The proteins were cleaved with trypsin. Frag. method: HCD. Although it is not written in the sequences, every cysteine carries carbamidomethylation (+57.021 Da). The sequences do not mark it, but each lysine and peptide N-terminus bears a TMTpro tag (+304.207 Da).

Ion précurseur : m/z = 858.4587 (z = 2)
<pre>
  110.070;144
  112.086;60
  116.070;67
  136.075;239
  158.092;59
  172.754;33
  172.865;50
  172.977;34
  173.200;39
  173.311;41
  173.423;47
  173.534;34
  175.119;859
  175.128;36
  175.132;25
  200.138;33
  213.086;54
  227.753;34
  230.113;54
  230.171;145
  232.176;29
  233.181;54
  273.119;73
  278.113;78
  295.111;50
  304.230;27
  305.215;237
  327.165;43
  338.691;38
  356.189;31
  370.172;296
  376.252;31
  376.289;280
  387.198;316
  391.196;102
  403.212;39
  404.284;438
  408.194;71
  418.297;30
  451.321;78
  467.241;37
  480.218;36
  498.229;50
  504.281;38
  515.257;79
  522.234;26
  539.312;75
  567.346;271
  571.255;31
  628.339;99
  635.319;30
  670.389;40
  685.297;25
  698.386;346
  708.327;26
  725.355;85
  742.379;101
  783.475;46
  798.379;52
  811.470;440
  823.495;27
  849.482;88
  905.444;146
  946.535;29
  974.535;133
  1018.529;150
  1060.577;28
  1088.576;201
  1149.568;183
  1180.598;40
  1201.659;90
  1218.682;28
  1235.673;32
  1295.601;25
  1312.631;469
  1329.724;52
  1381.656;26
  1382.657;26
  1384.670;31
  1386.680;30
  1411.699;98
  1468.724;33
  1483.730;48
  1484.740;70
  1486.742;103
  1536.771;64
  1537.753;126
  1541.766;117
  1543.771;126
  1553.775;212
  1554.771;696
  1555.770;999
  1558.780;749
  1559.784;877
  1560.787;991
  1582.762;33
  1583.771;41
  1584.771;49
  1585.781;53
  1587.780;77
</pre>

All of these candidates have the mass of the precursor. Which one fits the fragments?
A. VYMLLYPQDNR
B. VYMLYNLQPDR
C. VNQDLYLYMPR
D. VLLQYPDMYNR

The answer is B. Matching b and y ions: 9 for A, 17 for B, 4 for C and 3 for D.

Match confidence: 99%
Assignments:
112.086: imm R-NH3
136.075: imm Y
158.092: y1-NH3+
175.119: y1+
213.086: internal PD
273.119: y2-NH3+
278.113: internal YN
295.111: internal YM
305.215: whole tag
356.189: internal NLQ
370.172: y3-NH3+
376.289: a1+
387.198: y3+
391.196: internal LYN
404.284: b1+
408.194: internal YML
498.229: y4-NH3+
504.281: internal LYNL
515.257: y4+
522.234: internal MLYN
567.346: b2+
571.255: internal YMLY
628.339: y5+
670.389: a3+
698.386: b3+
725.355: y6-NH3+
742.379: y6+
783.475: a4+
811.470: b4+
905.444: y7+
946.535: a5+
974.535: b5+
1018.529: y8+
1060.577: a6+
1088.576: b6+
1149.568: y9+
1201.659: b7+
1295.601: y10-NH3+
1312.631: y10+
1329.724: b8+